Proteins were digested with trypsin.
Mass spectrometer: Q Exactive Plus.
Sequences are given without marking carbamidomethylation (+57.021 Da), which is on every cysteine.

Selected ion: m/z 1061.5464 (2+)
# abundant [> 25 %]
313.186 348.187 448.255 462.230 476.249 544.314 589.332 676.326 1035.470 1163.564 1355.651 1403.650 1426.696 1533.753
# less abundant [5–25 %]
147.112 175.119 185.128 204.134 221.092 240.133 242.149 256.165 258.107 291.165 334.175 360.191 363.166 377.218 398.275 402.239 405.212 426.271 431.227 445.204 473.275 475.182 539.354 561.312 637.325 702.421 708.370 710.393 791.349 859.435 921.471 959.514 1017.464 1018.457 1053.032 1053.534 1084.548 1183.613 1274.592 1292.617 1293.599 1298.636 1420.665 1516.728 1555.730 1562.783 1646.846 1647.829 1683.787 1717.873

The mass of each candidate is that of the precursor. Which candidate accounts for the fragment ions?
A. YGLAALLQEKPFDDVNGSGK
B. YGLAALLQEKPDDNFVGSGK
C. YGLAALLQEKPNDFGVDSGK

Choose A, YGLAALLQEKPFDDVNGSGK.

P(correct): 99%
Fragment annotation:
- 147.11: y1
- 204.13: y2
- 291.17: y3
- 348.19: y4
- 462.23: y5
- 676.33: y7
- 791.35: y8
- 1035.47: y10
- 1163.56: y11
- 1292.62: y12
- 1420.67: y13
- 1533.75: y14
- 1646.85: y15
- 1717.87: y16
- 859.44: y16 2+
- 221.09: b2
- 334.18: b3
- 405.21: b4
- 476.25: b5
- 589.33: b6
- 702.42: b7
- 959.51: b9
- 544.31: b10 2+
- 445.20: y5-NH3
- 1017.46: y10-H2O
- 1274.59: y12-H2O
- 1403.65: y13-NH3
- 1516.73: y14-NH3
- 377.22: a4
- 448.26: a5
- 1053.03: parent-NH3 2+
- 185.13: internal LA
- 242.15: internal LQ
- 256.17: internal LAA
- 258.11: internal QE
- 313.19: internal GLAA
- 426.27: internal ALLQ
- 475.18: internal PFDD
- 1053.53: parent-NH3 2+ iso1
Probable co-eluting peptide: VGGLNQEAGDVYNVAGELYR (2+, m/z 1062.53): y1 175.12, y5 637.33, y6 708.37, y8 921.47, y10 1183.61, y11 1298.64, y12 1355.65, y13 1426.70, y14 1555.73, y15 1683.79